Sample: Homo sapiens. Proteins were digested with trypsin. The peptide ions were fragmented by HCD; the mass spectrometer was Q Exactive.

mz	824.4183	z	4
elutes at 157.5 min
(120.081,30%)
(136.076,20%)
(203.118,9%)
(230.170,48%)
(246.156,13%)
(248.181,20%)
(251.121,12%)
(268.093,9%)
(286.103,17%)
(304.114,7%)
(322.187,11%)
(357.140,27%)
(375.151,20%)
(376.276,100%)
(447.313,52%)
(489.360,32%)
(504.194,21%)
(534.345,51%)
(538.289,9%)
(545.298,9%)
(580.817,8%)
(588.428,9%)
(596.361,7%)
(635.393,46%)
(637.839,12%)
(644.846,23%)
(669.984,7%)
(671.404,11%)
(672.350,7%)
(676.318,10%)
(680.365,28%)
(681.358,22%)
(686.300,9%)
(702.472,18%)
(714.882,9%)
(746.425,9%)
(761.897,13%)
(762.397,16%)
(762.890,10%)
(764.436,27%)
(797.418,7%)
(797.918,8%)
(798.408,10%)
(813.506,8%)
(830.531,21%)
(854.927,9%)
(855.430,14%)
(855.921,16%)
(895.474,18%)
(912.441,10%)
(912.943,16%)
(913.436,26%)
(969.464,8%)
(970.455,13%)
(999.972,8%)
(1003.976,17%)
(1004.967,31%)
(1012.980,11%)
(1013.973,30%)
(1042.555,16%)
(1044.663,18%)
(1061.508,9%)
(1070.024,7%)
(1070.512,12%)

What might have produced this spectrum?
(tmt)-RAVDFQEAQSYADDNSLLFMETSAK(tmt) (prob. 0.99)

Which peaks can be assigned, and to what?
120.08 immonium F | 136.08 immonium Y | 230.17 whole tag | 376.28 y1 | 447.31 y2 | 534.35 y3 | 538.29 b7^2 | 635.39 y4 | 637.84 b9^2 | 671.40 b4 | 672.35 b10-18^2 | 681.36 b10^2 | 746.43 y5-18 | 762.89 b11^2 | 764.44 y5 | 798.41 b12^2 | 855.92 b13^2 | 895.47 y6 | 913.44 b14^2 | 970.46 b15^2 | 1004.97 b16-18^2 | 1013.97 b16^2 | 1042.56 y7 | 1061.51 b17-18^2 | 1070.51 b17^2

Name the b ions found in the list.
b4, b7, b9, b10, b11, b12, b13, b14, b15, b16 and b17.

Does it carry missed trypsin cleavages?
Count: 1. Location: after R1.

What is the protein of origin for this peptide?
Ras-related protein Rab-5A (RAB5A, P20339), residues 141 to 165.

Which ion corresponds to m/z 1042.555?
The peak at m/z 1042.555 belongs to y7, i.e. the last 7 residues (FMETSAK), charge 1+.